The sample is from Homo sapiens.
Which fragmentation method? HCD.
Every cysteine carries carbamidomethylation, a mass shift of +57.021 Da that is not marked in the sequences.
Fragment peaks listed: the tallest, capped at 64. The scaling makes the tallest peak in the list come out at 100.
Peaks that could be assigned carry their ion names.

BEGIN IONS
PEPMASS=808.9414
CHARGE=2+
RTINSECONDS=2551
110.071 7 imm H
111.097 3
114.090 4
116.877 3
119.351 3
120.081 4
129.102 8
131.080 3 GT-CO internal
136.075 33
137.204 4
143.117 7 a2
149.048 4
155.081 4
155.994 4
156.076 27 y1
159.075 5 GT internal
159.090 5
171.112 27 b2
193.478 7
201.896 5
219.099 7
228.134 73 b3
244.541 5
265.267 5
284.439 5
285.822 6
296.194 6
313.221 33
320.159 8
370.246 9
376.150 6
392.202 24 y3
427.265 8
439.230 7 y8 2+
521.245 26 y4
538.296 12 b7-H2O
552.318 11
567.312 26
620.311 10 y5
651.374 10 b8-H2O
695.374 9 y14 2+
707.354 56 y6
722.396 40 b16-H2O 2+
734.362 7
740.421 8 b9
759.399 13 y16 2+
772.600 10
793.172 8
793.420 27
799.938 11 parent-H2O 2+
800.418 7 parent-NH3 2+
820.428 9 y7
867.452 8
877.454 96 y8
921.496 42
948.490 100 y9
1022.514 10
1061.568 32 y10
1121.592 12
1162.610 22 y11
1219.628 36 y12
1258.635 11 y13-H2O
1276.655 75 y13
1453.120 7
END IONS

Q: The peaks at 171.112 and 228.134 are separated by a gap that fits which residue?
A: They sit 57.022 apart, and that matches glycine (G) (residue mass 57.021).

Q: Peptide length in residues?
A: The peptide is 17 residues long.

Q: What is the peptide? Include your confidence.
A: VAGLGGTLAGLSVEHVH - 0.99

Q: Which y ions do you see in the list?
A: y1, y3, y4, y5, y6, y7, y8, y9, y10, y11, y12, y13, y14 and y16.

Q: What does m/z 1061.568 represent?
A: Identity of m/z 1061.568: y10 - the last 10 residues (LAGLSVEHVH), charge 1+.

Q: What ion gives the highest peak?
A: m/z 948.490 is due to y9, that is, the last 9 residues (AGLSVEHVH), charge 1+.

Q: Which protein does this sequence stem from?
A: Bcl-2-like protein 12 (BCL2L12, Q9HB09), residues 206 to 222.